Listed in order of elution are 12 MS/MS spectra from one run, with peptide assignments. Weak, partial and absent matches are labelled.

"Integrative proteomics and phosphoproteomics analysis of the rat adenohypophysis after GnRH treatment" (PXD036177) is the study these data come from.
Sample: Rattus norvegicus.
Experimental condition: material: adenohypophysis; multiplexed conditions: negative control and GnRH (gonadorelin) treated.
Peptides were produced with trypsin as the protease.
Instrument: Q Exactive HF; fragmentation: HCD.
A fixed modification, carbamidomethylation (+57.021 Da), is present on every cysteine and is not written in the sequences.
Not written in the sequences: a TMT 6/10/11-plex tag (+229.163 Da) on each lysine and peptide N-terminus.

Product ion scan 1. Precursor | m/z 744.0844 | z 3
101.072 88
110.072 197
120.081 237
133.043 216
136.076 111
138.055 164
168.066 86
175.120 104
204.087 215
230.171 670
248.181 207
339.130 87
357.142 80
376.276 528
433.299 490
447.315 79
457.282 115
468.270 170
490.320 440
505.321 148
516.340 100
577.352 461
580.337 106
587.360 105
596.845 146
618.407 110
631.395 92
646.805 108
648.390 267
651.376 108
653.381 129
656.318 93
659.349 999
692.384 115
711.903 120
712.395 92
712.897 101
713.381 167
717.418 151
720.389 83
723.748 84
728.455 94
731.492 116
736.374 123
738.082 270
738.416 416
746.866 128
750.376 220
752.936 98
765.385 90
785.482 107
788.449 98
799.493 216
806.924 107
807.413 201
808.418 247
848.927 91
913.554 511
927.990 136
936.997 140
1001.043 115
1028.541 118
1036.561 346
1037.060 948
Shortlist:
1. KNPDSQYGELIEK with a sodium ion in place of a proton (+21.982 Da) (unlocalised)	strong
Neutral mass: 2229.231 Da
Fragment ions:
y1 376.276
y2 505.321
y3 618.407
y4 731.492
y9²⁺ 659.349
y11²⁺ 765.385
b4 913.554
b4²⁺ 457.282
b9²⁺ 750.376
b10²⁺ 806.924
b12²⁺ 927.990
precursor-H2O³⁺ 738.082
precursor-NH3³⁺ 738.416
immonium Q 101.072
immonium Y 136.076
whole tag 230.171

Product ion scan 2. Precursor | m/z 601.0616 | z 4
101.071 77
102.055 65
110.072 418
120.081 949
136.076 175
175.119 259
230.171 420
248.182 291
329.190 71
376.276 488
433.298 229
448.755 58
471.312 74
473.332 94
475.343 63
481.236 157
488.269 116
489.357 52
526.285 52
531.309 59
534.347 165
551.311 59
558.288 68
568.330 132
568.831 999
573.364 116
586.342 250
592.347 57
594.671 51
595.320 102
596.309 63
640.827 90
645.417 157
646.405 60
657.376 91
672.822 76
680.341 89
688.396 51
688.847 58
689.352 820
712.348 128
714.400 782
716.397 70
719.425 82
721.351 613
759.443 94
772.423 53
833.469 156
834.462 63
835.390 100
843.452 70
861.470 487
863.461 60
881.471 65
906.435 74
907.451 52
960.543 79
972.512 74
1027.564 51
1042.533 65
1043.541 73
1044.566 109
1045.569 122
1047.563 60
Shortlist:
1. AAVDAGFVPNDM[+15.9949]QVGQTGK and a sodium ion in place of a proton (+21.982 Da), position not fixed by the fragments	moderate
2. AAVDAGFVP[+15.9949]NDMQVGQTGK with a sodium ion in place of a proton (+21.982 Da) (unlocalised)	very weak
Neutral mass: 2400.217 Da
Fragment ions under the best match:
y1 376.276
y2 433.298
y3 534.347
y5 719.425
y10²⁺ 672.822
y11²⁺ 721.351
b3 471.312
b4 586.342
b5 657.376
b6 714.400
b7 861.470
b8 960.543
y10-CH4SO²⁺ 640.827
y11-CH4SO²⁺ 689.352
y11-H2O²⁺ 712.348
b4-H2O 568.330
b7-H2O 843.452
a7 833.469
immonium Q 101.071
immonium F 120.081
whole tag 230.171

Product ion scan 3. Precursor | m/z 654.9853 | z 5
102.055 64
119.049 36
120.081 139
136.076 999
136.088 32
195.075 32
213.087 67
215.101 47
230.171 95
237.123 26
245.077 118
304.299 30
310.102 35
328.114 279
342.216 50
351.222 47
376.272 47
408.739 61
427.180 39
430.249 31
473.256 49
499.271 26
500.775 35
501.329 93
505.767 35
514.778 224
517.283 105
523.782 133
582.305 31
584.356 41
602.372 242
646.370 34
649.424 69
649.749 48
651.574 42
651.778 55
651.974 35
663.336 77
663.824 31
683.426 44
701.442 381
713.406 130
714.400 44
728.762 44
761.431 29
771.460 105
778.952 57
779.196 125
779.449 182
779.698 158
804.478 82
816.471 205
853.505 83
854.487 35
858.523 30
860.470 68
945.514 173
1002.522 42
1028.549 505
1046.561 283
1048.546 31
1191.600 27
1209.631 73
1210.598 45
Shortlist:
1. AESPVFVQTDKPIYKPGQTVK with a sodium ion in place of a proton (+21.982 Da) (unlocalised)	strong
Neutral mass: 3269.890 Da
Fragment ions:
y1 376.272
y6 858.523
y11³⁺ 649.424
y13³⁺ 728.762
y14³⁺ 771.460
y15³⁺ 804.478
y16³⁺ 853.505
b2 430.249
b3 517.283
b5 713.406
b6 860.470
b14²⁺ 1028.549
b3-H2O 499.271
precursor-NH3⁵⁺ 651.574
immonium E 102.055
immonium F 120.081
immonium Y 136.076
whole tag 230.171
precursor-NH3⁵⁺+i 651.778
precursor-NH3⁵⁺+2i 651.974

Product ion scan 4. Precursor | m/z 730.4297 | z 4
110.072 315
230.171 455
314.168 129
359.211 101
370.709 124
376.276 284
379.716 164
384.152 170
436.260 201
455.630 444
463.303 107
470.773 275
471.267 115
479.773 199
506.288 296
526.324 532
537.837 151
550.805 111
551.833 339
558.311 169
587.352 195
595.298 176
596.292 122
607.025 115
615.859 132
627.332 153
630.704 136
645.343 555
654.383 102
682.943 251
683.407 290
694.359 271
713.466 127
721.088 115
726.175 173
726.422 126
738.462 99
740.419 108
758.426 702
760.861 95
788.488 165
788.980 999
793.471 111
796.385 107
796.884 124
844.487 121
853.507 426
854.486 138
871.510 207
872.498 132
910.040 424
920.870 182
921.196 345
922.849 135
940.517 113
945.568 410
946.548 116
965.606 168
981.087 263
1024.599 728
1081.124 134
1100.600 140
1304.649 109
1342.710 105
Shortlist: unknown
Neutral mass: 2917.690 Da

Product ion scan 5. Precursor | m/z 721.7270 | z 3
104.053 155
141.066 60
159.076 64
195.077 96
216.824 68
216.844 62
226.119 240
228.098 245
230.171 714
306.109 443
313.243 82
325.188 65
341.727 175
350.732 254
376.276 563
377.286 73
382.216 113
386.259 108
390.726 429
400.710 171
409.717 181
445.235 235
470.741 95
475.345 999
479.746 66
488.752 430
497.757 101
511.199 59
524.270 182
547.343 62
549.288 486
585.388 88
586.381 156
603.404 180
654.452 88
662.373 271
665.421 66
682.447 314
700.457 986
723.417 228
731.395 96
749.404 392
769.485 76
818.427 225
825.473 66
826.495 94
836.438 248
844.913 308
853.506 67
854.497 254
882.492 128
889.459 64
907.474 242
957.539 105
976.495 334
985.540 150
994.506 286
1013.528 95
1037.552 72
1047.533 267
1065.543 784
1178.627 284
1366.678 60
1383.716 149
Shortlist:
1. FGDLSSASAIMGN[-17.0265]PQVK	moderate
Neutral mass: 2162.159 Da
Fragment ions:
y1 376.276
y2 475.345
y3 603.404
y4 700.457
y4²⁺ 350.732
y6 854.497
y7 985.540
b3 549.288
b4 662.373
b5 749.404
b6 836.438
b7 907.474
b8 994.506
b9 1065.543
b10 1178.627
b12 1366.678
y3-NH3 586.381
y4-H2O 682.447
y5-NH3²⁺ 390.726
b5-H2O 731.395
b6-H2O 818.427
b7-H2O 889.459
b8-H2O 976.495
b9-H2O 1047.533
a9 1037.552
internal-SA-H2O 141.066
internal-SA 159.076
internal-N[-17.0265]P 195.077
internal-PQ 226.119
internal-PQV 325.188
immonium M 104.053
whole tag 230.171

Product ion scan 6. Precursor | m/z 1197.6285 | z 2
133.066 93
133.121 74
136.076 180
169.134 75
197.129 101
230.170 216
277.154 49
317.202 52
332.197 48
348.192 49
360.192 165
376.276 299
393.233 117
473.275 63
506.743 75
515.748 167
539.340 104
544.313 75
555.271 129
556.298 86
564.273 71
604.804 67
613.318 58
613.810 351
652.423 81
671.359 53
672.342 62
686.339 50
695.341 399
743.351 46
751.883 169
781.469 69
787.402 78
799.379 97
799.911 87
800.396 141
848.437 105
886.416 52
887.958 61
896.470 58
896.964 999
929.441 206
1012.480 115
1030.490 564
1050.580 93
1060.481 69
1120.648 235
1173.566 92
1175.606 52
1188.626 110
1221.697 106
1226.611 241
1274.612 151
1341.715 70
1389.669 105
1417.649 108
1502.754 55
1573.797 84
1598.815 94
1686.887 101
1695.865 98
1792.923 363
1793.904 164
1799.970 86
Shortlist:
1. YYGGESSSITPLEELYK	very strong
PTMs: only the fixed ones; Calculated monoisotopic mass: 2393.2408 Da; Neutral mass: 2393.242 Da; Residues the ladder does not order: G4-E5, P11-E13
Fragment ions:
y1 376.276
y2 539.340
y3 652.423
y4 781.469
y7 1120.648
y8 1221.697
b1 393.233
b2 556.298
b3 613.318
b5 799.379
b6 886.416
b8 1060.481
b9 1173.566
b10 1274.612
precursor-H2O²⁺ 1188.626
immonium Y 136.076
whole tag 230.170

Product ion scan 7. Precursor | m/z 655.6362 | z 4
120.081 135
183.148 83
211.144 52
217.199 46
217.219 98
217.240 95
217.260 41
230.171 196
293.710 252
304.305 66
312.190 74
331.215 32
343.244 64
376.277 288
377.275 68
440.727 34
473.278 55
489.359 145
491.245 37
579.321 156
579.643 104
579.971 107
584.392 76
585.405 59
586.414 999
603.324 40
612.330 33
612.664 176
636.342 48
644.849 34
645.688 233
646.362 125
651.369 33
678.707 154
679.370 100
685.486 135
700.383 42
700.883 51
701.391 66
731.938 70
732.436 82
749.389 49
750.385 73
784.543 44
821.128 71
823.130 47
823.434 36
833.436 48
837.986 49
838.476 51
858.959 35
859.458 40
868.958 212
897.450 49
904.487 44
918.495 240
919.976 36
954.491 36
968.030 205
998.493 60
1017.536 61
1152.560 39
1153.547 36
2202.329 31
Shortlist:
1. TCPKPDELPFAVVVPLK + a sodium ion in place of a proton (+21.982 Da) (site open)	strong
Neutral mass: 2618.516 Da
Fragment ions:
y1 376.277
y2 489.359
y3 586.414
y3²⁺ 293.710
y4 685.486
y4²⁺ 343.244
y5 784.543
y11²⁺ 731.938
y13²⁺ 837.986
b1 331.215
b2 491.245
b4²⁺ 473.278
b6²⁺ 579.321
b10²⁺ 833.436
b11²⁺ 868.958
b12²⁺ 918.495
b13²⁺ 968.030
precursor-NH3⁴⁺ 651.369
internal-LP-CO 183.148
internal-LP 211.144
immonium F 120.081
whole tag 230.171
y11²⁺+i 732.436

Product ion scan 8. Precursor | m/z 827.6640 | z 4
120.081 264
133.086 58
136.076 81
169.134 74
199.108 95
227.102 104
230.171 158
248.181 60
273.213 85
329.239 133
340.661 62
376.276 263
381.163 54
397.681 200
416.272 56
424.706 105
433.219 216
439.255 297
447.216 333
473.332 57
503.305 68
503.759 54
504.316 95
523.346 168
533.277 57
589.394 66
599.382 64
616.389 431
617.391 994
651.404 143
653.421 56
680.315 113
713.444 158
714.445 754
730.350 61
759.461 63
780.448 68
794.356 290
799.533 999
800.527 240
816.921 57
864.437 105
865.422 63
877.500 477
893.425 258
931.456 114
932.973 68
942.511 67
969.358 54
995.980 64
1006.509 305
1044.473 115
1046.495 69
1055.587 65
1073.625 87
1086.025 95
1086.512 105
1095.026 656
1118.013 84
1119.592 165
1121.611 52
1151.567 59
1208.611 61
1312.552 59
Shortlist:
1. SSEM[+15.9949]NVLIPTEGGDFNEFPVPEQFK with a sodium ion in place of a proton (+21.982 Da); the site is not settled	strong
Neutral mass: 3306.627 Da
Fragment ions:
y1 376.276
y2 523.346
y3 651.404
y4 780.448
y5 877.500
y5²⁺ 439.255
y7 1073.625
y11²⁺ 816.921
y14²⁺ 931.456
y15²⁺ 995.980
y16²⁺ 1046.495
y17²⁺ 1095.026
y18²⁺ 1151.567
b3 533.277
b4 680.315
b5 794.356
b6 893.425
b7 1006.509
b8 1119.592
y12-H2O²⁺ 865.422
y17-H2O²⁺ 1086.025
y17-NH3²⁺ 1086.512
b7-CH4SO 942.511
immonium F 120.081
whole tag 230.171

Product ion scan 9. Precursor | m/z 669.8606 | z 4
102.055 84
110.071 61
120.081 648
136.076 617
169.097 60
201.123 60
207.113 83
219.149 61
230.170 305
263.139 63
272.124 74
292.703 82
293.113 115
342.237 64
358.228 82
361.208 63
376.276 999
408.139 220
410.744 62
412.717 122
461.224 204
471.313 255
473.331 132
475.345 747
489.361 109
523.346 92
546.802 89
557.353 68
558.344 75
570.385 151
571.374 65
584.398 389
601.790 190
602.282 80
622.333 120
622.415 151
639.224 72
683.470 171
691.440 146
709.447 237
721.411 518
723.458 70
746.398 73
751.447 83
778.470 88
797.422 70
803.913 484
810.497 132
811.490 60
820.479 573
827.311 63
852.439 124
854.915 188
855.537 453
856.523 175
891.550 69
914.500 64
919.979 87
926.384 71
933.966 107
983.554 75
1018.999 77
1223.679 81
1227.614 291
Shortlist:
1. QILVGDIGDTVEDPYTSFVK plus a sodium ion in place of a proton (+21.982 Da), site not determined	strong
Neutral mass: 2675.413 Da
Fragment ions:
y1 376.276
y2 475.345
y3 622.415
y4 709.447
y5 810.497
y13²⁺ 854.915
b1 358.228
b2 471.313
b3 584.398
b4 683.470
y4-H2O 691.440
b5-NH3 723.458
b10-H2O 1223.679
internal-TV 201.123
internal-VGD 272.124
immonium F 120.081
immonium Y 136.076
whole tag 230.170

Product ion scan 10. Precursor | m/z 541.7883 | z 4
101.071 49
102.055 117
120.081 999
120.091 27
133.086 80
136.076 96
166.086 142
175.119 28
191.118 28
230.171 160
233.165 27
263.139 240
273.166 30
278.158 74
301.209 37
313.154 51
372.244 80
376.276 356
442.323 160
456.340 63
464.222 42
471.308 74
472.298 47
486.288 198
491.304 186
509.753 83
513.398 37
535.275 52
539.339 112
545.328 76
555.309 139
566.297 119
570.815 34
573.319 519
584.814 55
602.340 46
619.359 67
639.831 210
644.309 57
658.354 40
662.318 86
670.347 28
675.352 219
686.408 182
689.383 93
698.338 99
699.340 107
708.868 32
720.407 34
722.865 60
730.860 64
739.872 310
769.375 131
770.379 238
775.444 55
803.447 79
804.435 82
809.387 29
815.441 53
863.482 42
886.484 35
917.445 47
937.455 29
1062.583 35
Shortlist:
1. AANSLEAFIFETQDK with a sodium ion in place of a proton (+21.982 Da) (unlocalised)	strong
Neutral mass: 2163.124 Da
Fragment ions:
y1 376.276
y2 491.304
y3 619.359
y4 720.407
y6²⁺ 509.753
y7²⁺ 566.297
y8²⁺ 639.831
y9²⁺ 675.352
y10²⁺ 739.872
b1 301.209
b2 372.244
b3 486.288
b4 573.319
b5 686.408
b6 815.441
b7 886.484
y3-NH3 602.340
y10-H2O²⁺ 730.860
b4-H2O 555.309
a4 545.328
immonium Q 101.071
immonium E 102.055
immonium F 120.081
whole tag 230.171

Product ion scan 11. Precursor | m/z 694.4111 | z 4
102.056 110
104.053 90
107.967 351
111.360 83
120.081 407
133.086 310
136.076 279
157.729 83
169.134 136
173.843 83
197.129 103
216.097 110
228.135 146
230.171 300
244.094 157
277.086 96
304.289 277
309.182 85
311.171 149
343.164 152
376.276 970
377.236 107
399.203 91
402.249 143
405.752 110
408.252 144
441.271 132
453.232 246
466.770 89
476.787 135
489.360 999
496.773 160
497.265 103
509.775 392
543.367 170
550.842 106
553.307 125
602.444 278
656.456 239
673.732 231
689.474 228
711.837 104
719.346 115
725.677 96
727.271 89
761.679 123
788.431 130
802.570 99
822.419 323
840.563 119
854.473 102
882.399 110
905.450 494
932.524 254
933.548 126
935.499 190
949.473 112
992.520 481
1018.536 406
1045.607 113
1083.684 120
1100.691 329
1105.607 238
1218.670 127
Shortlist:
1. EVGYSGIGLLLNEVPVNTSLIK selected as M+1	strong
PTMs: only the fixed ones; Calculated monoisotopic mass: 2772.6043 Da; Neutral mass: 2773.615 Da (M+1 peak); Residues the ladder does not order: E1-G6, L11-V14, P15-T18
Fragment ions:
y1 376.276
y2 489.360
y3 602.444
y4 689.474
y8 1100.691
y8²⁺ 550.842
b6 822.419
b7 935.499
b8 992.520
b9 1105.607
b10 1218.670
internal-GIG 228.135
internal-PVN 311.171
immonium E 102.056
immonium Y 136.076
whole tag 230.171

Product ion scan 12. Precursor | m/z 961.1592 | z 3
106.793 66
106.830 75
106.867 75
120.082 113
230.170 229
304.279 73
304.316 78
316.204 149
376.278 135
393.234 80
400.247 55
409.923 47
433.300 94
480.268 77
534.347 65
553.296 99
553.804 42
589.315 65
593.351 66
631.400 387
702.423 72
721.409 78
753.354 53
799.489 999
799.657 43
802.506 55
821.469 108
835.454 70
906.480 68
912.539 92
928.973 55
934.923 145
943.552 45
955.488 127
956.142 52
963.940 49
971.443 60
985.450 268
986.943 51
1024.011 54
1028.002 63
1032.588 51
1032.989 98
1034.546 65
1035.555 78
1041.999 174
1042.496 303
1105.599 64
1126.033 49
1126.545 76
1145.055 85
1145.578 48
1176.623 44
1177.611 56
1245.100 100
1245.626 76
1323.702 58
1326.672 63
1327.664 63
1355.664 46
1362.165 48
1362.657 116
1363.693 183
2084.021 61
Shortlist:
1. YSIQNAQAAFCFSETIPAPTGK with a sodium ion in place of a proton (+21.982 Da); the site is not settled	strong
Neutral mass: 2880.456 Da
Fragment ions:
y1 376.278
y2 433.300
y3 534.347
y4 631.400
y4²⁺ 316.204
y6 799.489
y6²⁺ 400.247
y17²⁺ 1024.011
y19²⁺ 1145.055
b1 393.234
b2 480.268
b3 593.351
b4 721.409
b5 835.454
b6 906.480
b7 1034.546
b8 1105.599
b9 1176.623
b10 1323.702
precursor-NH3³⁺ 955.488
immonium F 120.082
whole tag 230.170
b7+i 1035.555